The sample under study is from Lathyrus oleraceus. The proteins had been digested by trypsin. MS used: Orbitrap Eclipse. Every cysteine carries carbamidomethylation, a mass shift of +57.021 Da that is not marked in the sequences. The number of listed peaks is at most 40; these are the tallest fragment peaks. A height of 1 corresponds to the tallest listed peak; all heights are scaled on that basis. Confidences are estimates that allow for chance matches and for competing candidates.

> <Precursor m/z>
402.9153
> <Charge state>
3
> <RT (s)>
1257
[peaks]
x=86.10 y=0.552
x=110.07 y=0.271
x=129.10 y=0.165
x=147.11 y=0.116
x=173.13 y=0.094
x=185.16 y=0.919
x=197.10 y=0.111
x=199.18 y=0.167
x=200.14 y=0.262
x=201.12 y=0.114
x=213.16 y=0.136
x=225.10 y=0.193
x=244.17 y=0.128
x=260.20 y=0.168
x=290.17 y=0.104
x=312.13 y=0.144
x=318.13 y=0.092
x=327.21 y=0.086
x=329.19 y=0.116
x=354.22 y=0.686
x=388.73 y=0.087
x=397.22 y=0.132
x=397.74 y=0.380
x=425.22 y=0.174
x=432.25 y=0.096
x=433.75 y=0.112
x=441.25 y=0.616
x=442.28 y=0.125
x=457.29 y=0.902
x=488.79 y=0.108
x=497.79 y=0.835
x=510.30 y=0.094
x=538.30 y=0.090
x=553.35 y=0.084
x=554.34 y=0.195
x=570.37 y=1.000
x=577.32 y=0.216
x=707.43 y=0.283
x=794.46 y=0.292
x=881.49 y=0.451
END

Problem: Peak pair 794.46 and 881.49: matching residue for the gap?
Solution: A residue mass of 87.03, that of serine (S), matches the observed gap of 87.03.

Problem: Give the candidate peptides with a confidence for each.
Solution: VILSSHLGRPK
Confidence: confident

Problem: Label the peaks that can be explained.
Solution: {"L/I immonium": 86.10, "H immonium": 110.07, "y1-H2O": 129.10, "y1": 147.11, "LS-CO internal": 173.13, "a2": 185.16, "SH-CO internal": 197.10, "LS internal": 201.12, "b2": 213.16, "SH internal": 225.10, "y2": 244.17, "SSH internal": 312.13, "LGR internal": 327.21, "y6 2+": 354.22, "y7-H2O 2+": 388.73, "y7 2+": 397.74, "LSSH internal": 425.22, "y8-H2O 2+": 432.25, "y8 2+": 441.25, "y4": 457.29, "y9-H2O 2+": 488.79, "y9 2+": 497.79, "y5-NH3": 553.35, "y10 2+": 554.34, "y5": 570.37, "y6": 707.43, "y7": 794.46, "y8": 881.49}